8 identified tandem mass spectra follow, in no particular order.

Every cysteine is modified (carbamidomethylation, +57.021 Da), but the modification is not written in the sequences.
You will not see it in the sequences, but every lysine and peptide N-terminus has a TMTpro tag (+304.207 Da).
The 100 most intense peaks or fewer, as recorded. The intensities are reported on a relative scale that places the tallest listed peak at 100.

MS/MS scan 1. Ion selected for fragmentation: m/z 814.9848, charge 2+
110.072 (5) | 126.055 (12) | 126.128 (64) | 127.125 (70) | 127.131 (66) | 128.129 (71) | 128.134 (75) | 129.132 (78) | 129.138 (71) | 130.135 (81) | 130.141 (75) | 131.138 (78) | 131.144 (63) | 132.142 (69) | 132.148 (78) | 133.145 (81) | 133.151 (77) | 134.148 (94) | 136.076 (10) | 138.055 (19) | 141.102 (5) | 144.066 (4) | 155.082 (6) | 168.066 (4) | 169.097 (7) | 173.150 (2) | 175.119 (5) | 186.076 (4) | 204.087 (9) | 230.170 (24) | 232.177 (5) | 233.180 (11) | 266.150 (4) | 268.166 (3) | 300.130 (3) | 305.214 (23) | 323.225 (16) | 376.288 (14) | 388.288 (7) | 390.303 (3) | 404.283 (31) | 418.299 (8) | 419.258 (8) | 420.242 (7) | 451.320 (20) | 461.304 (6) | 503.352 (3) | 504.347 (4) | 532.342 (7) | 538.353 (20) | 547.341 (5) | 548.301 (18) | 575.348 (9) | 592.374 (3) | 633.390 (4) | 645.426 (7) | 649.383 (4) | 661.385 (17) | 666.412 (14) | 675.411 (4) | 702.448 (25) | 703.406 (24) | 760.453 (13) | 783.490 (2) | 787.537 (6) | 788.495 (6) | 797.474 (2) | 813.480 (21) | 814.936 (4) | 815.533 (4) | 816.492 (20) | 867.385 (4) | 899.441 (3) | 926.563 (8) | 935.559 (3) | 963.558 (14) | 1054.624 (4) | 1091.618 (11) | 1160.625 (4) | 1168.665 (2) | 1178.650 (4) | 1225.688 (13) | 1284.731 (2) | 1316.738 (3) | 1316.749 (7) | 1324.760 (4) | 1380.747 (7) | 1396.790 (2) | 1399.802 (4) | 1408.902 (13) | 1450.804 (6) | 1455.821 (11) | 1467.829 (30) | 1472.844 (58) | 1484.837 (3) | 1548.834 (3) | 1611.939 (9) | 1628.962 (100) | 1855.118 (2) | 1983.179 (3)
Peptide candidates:
* VGNQIFQSK (0.99)
Bonds covered: 7 of 8
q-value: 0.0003
Annotation: 126.128: tag reporter; 127.125: tag reporter; 127.131: tag reporter; 128.129: tag reporter; 128.134: tag reporter; 129.132: tag reporter; 129.138: tag reporter; 130.135: tag reporter; 130.141: tag reporter; 131.138: tag reporter; 131.144: tag reporter; 132.142: tag reporter; 132.148: tag reporter; 133.145: tag reporter; 133.151: tag reporter; 134.148: tag reporter; 300.130: internal GNQ; 305.214: cleaved tag; 376.288: a1+; 404.283: b1+; 451.320: y1+; 461.304: b2+; 538.353: y2+; 575.348: b3+; 649.383: y3-NH3+; 666.412: y3+; 675.411: a4+; 703.406: b4+; 926.563: y5+; 935.559: a6+; 963.558: b6+; 1054.624: y6+; 1091.618: b7+; 1168.665: y7+; 1178.650: b8+; 1225.688: y8+; 1628.962: p+

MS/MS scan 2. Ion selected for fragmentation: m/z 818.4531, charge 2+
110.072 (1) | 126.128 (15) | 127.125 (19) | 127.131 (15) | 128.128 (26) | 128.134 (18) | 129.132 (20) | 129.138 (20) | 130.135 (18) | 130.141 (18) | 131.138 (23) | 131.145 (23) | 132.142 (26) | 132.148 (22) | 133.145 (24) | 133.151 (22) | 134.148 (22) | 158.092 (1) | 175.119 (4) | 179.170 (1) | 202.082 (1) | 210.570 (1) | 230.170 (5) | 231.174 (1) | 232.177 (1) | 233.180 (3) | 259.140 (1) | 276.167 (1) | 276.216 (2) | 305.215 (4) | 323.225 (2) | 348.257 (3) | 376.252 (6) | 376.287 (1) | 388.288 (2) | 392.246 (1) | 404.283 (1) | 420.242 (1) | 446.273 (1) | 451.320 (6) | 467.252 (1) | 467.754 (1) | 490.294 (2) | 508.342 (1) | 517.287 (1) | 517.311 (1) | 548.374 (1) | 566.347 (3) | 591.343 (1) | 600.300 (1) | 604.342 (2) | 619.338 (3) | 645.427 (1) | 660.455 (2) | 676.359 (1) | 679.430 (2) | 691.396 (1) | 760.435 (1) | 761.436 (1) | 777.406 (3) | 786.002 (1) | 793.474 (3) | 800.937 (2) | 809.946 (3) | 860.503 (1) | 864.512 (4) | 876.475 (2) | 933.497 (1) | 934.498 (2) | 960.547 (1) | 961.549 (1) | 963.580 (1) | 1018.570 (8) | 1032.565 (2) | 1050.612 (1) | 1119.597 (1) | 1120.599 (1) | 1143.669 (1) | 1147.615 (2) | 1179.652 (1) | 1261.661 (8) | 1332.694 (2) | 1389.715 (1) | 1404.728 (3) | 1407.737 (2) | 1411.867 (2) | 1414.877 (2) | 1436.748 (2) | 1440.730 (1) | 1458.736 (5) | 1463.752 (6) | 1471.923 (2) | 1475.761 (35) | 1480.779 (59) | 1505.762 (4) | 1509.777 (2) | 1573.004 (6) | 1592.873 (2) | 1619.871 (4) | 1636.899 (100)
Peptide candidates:
* ANEGTVGVSAAVTR (0.90)
Bonds covered: 13 of 13
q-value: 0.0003
Annotation: 126.128: tag reporter; 127.125: tag reporter; 127.131: tag reporter; 128.128: tag reporter; 128.134: tag reporter; 129.132: tag reporter; 129.138: tag reporter; 130.135: tag reporter; 130.141: tag reporter; 131.138: tag reporter; 131.145: tag reporter; 132.142: tag reporter; 132.148: tag reporter; 133.145: tag reporter; 133.151: tag reporter; 134.148: tag reporter; 158.092: y1-NH3+; 175.119: y1+; 259.140: y2-NH3+; 276.167: y2+; 305.215: cleaved tag; 348.257: a1+; 376.252: b1+; 446.273: y4+; 490.294: b2+; 517.311: y5+; 591.343: a3+; 604.342: y6+; 619.338: b3+; 676.359: b4+; 760.435: y8+; 777.406: b5+; 809.946: p-NH3++; 876.475: b6+; 933.497: b7+; 960.547: y10+; 1032.565: b8+; 1119.597: b9+; 1120.599: b9+ isotope; 1261.661: b11+

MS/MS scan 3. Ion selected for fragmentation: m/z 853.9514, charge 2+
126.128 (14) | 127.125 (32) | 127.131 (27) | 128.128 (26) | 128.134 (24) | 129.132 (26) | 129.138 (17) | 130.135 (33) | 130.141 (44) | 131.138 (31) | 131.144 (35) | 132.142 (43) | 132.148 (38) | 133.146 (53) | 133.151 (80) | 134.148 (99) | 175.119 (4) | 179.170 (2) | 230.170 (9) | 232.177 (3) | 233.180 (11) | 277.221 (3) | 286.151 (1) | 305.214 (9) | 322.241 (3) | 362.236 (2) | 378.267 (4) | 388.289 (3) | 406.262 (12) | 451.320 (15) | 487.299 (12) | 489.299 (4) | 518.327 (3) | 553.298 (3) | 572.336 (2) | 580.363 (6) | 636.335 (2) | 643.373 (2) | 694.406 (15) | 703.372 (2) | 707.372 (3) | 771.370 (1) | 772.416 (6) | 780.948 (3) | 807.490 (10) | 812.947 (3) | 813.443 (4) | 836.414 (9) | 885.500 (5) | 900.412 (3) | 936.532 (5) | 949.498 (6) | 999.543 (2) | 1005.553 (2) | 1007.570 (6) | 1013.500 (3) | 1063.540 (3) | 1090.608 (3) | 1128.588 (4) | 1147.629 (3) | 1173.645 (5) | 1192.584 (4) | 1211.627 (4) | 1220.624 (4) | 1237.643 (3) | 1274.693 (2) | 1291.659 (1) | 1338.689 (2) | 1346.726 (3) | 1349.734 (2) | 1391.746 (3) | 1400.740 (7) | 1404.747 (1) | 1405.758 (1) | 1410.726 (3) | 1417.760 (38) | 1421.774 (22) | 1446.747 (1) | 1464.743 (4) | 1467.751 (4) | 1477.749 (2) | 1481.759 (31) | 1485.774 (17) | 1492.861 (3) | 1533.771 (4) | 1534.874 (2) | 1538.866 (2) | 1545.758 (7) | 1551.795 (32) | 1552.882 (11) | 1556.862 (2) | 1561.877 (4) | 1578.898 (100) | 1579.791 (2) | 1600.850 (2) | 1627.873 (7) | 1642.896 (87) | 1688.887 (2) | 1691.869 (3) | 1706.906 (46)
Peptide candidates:
* TM(+15.99)M(+15.99)AEINEK (0.90)
Bonds covered: 8 of 8
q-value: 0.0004
Annotation: 126.128: tag reporter; 127.125: tag reporter; 127.131: tag reporter; 128.128: tag reporter; 128.134: tag reporter; 129.132: tag reporter; 129.138: tag reporter; 130.135: tag reporter; 130.141: tag reporter; 131.138: tag reporter; 131.144: tag reporter; 132.142: tag reporter; 132.148: tag reporter; 133.146: tag reporter; 133.151: tag reporter; 134.148: tag reporter; 305.214: cleaved tag; 378.267: a1+; 406.262: b1+; 451.320: y1+; 489.299: b2-CH4SO+; 553.298: b2+; 580.363: y2+; 636.335: b3-CH4SO+; 694.406: y3+; 707.372: b4-CH4SO+; 771.370: b4+; 807.490: y4+; 836.414: b5-CH4SO+; 900.412: b5+; 936.532: y5+; 949.498: b6-CH4SO+; 1007.570: y6+; 1013.500: b6+; 1063.540: b7-CH4SO+; 1090.608: y7-CH4SO+; 1192.584: b8-CH4SO+; 1237.643: y8-CH4SO+

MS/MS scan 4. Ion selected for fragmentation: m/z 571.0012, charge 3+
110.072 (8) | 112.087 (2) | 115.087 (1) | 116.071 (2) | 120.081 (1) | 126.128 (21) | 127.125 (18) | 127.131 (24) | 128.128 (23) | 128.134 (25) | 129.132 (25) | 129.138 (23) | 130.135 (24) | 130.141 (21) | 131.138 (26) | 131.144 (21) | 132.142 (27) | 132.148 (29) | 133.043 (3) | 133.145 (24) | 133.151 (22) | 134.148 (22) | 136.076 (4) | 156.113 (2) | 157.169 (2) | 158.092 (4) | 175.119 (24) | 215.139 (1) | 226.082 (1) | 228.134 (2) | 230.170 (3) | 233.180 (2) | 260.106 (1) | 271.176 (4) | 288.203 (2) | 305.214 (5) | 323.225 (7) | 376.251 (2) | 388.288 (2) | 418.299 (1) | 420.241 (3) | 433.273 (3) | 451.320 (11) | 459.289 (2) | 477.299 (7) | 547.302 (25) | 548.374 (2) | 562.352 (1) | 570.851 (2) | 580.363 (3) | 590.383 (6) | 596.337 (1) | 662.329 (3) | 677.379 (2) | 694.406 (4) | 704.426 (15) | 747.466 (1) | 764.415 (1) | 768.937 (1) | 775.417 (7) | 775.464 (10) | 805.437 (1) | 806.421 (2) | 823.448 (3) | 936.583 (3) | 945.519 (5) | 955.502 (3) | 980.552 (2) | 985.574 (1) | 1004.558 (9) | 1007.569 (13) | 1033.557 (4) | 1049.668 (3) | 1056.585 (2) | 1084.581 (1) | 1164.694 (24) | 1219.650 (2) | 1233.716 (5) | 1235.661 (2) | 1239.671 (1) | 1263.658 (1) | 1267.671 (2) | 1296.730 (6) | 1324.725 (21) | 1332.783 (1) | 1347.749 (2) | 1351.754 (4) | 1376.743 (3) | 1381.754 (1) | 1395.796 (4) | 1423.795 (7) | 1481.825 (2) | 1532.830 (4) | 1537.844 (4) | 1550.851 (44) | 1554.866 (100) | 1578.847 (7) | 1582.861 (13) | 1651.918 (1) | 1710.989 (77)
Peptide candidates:
* ATLNALENEK (0.90)
Bonds covered: 9 of 9
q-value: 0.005
Annotation: 126.128: tag reporter; 127.125: tag reporter; 127.131: tag reporter; 128.128: tag reporter; 128.134: tag reporter; 129.132: tag reporter; 129.138: tag reporter; 130.135: tag reporter; 130.141: tag reporter; 131.138: tag reporter; 131.144: tag reporter; 132.142: tag reporter; 132.148: tag reporter; 133.145: tag reporter; 133.151: tag reporter; 134.148: tag reporter; 305.214: cleaved tag; 376.251: b1+; 451.320: y1+; 459.289: b2-H2O+; 477.299: b2+; 562.352: y2-H2O+; 580.363: y2+; 590.383: b3+; 677.379: y3-NH3+; 694.406: y3+; 704.426: b4+; 747.466: a5+; 775.464: b5+; 805.437: y4-H2O+; 806.421: y4-NH3+; 823.448: y4+; 1007.569: y6+; 1710.989: p+

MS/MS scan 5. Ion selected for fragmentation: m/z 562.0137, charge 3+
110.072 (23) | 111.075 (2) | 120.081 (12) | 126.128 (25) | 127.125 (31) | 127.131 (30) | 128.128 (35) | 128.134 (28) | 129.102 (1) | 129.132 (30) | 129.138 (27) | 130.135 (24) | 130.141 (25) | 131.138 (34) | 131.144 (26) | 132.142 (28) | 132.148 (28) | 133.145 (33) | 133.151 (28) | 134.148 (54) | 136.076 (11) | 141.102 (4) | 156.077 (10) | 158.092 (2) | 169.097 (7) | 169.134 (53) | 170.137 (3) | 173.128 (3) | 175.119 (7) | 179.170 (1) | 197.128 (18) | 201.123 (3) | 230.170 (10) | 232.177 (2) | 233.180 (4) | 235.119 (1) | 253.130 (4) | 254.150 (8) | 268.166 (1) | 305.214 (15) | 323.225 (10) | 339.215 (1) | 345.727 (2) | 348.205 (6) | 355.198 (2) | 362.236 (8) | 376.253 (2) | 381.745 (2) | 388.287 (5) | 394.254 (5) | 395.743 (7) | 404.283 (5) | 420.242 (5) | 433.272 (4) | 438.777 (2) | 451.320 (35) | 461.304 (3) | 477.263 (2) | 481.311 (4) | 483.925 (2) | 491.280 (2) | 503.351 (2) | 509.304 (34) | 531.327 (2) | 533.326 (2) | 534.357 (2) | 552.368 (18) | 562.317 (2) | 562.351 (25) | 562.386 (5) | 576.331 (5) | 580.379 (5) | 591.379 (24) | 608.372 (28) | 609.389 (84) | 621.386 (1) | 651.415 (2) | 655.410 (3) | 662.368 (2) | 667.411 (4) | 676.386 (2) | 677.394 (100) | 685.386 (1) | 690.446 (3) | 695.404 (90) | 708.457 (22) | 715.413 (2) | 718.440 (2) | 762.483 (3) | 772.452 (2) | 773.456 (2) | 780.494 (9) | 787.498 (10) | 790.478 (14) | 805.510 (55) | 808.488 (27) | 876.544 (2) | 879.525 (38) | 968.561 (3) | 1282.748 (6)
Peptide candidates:
* GFVSIAPVGTK (0.99)
Bonds covered: 10 of 10
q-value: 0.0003
Annotation: 120.081: imm F; 126.128: tag reporter; 127.125: tag reporter; 127.131: tag reporter; 128.128: tag reporter; 128.134: tag reporter; 129.132: tag reporter; 129.138: tag reporter; 130.135: tag reporter; 130.141: tag reporter; 131.138: tag reporter; 131.144: tag reporter; 132.142: tag reporter; 132.148: tag reporter; 133.145: tag reporter; 133.151: tag reporter; 134.148: tag reporter; 141.102: internal AP-CO; 169.097: internal AP; 169.134: internal PV-CO; 170.137: internal PV-CO isotope; 173.128: internal SI-CO; 197.128: internal PV; 201.123: internal SI; 254.150: internal PVG; 268.166: internal APV; 305.214: cleaved tag; 345.727: y4-H2O++; 355.198: internal PVGT; 362.236: b1+; 394.254: y5-H2O++; 438.777: y6++; 451.320: y1+; 481.311: a2+; 509.304: b2+; 534.357: y2-H2O+; 552.368: y2+; 580.379: a3+; 591.379: y3-H2O+; 608.372: b3+; 609.389: y3+; 667.411: a4+; 677.394: b4-H2O+; 690.446: y4-H2O+; 695.404: b4+; 708.457: y4+; 780.494: a5+; 787.498: y5-H2O+; 790.478: b5-H2O+; 805.510: y5+; 808.488: b5+; 876.544: y6+; 879.525: b6+

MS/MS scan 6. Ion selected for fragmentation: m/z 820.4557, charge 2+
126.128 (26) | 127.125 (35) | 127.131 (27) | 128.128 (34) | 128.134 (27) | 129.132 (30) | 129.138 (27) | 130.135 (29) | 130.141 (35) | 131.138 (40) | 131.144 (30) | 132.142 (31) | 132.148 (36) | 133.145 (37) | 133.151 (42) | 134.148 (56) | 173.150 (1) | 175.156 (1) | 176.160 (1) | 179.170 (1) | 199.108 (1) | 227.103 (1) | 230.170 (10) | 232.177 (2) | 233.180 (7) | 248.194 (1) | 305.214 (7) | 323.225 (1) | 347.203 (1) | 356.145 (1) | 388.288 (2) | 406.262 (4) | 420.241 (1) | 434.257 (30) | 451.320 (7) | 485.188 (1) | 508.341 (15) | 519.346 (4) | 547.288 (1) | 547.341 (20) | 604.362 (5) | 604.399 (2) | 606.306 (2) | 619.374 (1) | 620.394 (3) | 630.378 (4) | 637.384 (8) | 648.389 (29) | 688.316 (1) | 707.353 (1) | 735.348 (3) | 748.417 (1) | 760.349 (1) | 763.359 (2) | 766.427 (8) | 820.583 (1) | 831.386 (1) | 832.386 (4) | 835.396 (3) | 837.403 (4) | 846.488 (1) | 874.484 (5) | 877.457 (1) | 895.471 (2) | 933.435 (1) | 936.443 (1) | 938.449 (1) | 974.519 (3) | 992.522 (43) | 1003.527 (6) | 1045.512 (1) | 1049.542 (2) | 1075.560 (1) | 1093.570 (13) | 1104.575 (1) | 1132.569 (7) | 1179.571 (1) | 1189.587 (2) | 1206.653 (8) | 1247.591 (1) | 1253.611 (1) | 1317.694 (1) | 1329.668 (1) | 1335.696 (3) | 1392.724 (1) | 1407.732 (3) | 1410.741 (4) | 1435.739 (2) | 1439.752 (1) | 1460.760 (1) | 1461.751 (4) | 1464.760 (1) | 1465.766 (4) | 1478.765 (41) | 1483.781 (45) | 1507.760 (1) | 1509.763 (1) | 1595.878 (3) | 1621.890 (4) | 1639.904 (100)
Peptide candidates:
* EITPEEEGK (0.99)
Bonds covered: 8 of 8
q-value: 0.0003
Annotation: 126.128: tag reporter; 127.125: tag reporter; 127.131: tag reporter; 128.128: tag reporter; 128.134: tag reporter; 129.132: tag reporter; 129.138: tag reporter; 130.135: tag reporter; 130.141: tag reporter; 131.138: tag reporter; 131.144: tag reporter; 132.142: tag reporter; 132.148: tag reporter; 133.145: tag reporter; 133.151: tag reporter; 134.148: tag reporter; 199.108: internal TP; 227.103: internal PE; 305.214: cleaved tag; 356.145: internal PEE; 406.262: a1+; 434.257: b1+; 451.320: y1+; 485.188: internal PEEE; 508.341: y2+; 519.346: a2+; 547.288: y7++; 547.341: b2+; 619.374: y3-H2O+; 620.394: a3+; 630.378: b3-H2O+; 637.384: y3+; 648.389: b3+; 748.417: y4-H2O+; 766.427: y4+; 846.488: a5+; 874.484: b5+; 877.457: y5-H2O+; 895.471: y5+; 974.519: y6-H2O+; 992.522: y6+; 1003.527: b6+; 1075.560: y7-H2O+; 1093.570: y7+; 1104.575: a7+; 1132.569: b7+; 1189.587: b8+; 1206.653: y8+; 1639.904: p+

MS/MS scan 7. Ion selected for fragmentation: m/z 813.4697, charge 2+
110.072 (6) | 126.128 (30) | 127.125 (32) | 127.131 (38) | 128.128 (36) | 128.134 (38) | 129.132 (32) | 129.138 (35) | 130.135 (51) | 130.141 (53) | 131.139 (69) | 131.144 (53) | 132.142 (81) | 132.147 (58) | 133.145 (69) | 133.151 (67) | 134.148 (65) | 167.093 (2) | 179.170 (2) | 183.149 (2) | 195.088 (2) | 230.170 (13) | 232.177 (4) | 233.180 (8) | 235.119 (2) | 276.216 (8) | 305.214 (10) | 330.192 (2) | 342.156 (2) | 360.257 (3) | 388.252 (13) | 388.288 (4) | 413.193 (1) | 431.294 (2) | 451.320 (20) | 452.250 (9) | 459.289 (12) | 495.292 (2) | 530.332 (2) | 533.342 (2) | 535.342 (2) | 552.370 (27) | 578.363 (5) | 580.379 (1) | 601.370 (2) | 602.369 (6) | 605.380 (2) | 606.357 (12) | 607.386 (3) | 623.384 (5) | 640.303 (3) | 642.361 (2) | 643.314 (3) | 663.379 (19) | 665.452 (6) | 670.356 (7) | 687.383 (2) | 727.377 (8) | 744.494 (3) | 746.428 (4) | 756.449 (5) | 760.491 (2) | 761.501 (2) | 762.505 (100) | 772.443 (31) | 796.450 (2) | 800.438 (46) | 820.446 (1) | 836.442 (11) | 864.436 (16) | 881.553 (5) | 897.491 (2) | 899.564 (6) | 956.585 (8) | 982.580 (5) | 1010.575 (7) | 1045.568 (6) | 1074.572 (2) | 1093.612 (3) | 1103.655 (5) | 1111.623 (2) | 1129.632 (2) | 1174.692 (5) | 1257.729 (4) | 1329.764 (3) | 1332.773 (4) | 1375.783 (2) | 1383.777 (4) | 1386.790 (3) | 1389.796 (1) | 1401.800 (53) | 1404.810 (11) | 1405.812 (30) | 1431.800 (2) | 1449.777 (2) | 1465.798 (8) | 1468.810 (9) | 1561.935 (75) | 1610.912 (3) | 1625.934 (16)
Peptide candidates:
* M(+15.99)AFGHPITK (0.99)
Bonds covered: 8 of 8
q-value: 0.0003
Annotation: 110.072: imm H; 126.128: tag reporter; 127.125: tag reporter; 127.131: tag reporter; 128.128: tag reporter; 128.134: tag reporter; 129.132: tag reporter; 129.138: tag reporter; 130.135: tag reporter; 130.141: tag reporter; 131.139: tag reporter; 131.144: tag reporter; 132.142: tag reporter; 132.147: tag reporter; 133.145: tag reporter; 133.151: tag reporter; 134.148: tag reporter; 305.214: cleaved tag; 342.156: internal FGH; 413.193: internal AFGH; 451.320: y1+; 452.250: b1+; 459.289: b2-CH4SO+; 495.292: a2+; 535.342: y2-NH3+; 552.370: y2+; 606.357: b3-CH4SO+; 642.361: a3+; 663.379: b4-CH4SO+; 665.452: y3+; 670.356: b3+; 727.377: b4+; 744.494: y4-H2O+; 762.505: y4+; 800.438: b5-CH4SO+; 836.442: a5+; 864.436: b5+; 881.553: y5-H2O+; 897.491: b6-CH4SO+; 899.564: y5+; 956.585: y6+; 1010.575: b7-CH4SO+; 1074.572: b7+; 1103.655: y7+; 1111.623: b8-CH4SO+; 1174.692: y8+; 1625.934: p+

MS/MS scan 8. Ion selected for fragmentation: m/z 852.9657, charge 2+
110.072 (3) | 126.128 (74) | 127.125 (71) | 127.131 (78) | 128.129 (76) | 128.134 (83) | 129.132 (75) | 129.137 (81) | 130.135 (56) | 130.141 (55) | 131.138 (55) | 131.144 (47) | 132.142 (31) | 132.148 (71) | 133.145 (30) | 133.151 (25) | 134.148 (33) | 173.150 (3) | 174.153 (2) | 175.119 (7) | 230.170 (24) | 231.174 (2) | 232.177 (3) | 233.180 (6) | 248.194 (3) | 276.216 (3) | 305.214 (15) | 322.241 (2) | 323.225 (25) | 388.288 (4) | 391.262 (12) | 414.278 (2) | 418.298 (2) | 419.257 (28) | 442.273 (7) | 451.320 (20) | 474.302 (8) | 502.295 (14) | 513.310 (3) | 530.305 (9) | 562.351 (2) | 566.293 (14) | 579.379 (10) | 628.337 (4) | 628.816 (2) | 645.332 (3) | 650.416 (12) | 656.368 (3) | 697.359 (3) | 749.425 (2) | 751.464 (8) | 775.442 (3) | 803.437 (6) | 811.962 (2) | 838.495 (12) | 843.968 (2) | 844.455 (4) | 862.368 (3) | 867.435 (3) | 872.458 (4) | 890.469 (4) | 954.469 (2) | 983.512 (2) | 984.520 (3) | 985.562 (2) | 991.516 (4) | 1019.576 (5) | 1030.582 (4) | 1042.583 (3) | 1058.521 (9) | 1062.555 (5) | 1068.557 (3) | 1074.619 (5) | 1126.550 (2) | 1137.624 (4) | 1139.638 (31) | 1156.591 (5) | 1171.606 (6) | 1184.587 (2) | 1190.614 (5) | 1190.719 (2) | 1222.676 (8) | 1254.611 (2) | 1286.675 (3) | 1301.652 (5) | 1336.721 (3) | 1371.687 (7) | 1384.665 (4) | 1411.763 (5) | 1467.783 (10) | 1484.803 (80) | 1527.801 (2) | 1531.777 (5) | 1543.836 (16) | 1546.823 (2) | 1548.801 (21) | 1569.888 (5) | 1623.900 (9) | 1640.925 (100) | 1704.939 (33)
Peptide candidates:
* NM(+15.99)PGFSTAQK (0.99)
Bonds covered: 9 of 9
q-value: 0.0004
Annotation: 126.128: tag reporter; 127.125: tag reporter; 127.131: tag reporter; 128.129: tag reporter; 128.134: tag reporter; 129.132: tag reporter; 129.137: tag reporter; 130.135: tag reporter; 130.141: tag reporter; 131.138: tag reporter; 131.144: tag reporter; 132.142: tag reporter; 132.148: tag reporter; 133.145: tag reporter; 133.151: tag reporter; 134.148: tag reporter; 305.214: cleaved tag; 391.262: a1+; 419.257: b1+; 451.320: y1+; 502.295: b2-CH4SO+; 562.351: y2-NH3+; 566.293: b2+; 579.379: y2+; 645.332: b3-H2O+; 650.416: y3+; 656.368: b4-CH4SO+; 751.464: y4+; 803.437: b5-CH4SO+; 838.495: y5+; 843.968: p-H2O++; 844.455: p-NH3++; 867.435: b5+; 890.469: b6-CH4SO+; 954.469: b6+; 985.562: y6+; 991.516: b7-CH4SO+; 1042.583: y7+; 1062.555: b8-CH4SO+; 1126.550: b8+; 1139.638: y8+; 1190.614: b9-CH4SO+; 1222.676: y9-CH4SO+; 1254.611: b9+; 1286.675: y9+

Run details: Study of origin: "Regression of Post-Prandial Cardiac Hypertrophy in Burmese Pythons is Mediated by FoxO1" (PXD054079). Species sampled: Python bivittatus. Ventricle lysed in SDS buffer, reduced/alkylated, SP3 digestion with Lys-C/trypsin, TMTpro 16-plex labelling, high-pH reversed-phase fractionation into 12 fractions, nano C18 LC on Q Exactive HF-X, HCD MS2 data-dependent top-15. Proteolytic enzyme: trypsin. Mass spectrometer: Q Exactive HF-X. These are deconvoluted peaks, so an ion of higher charge, the precursor included, can appear at its 1+ m/z.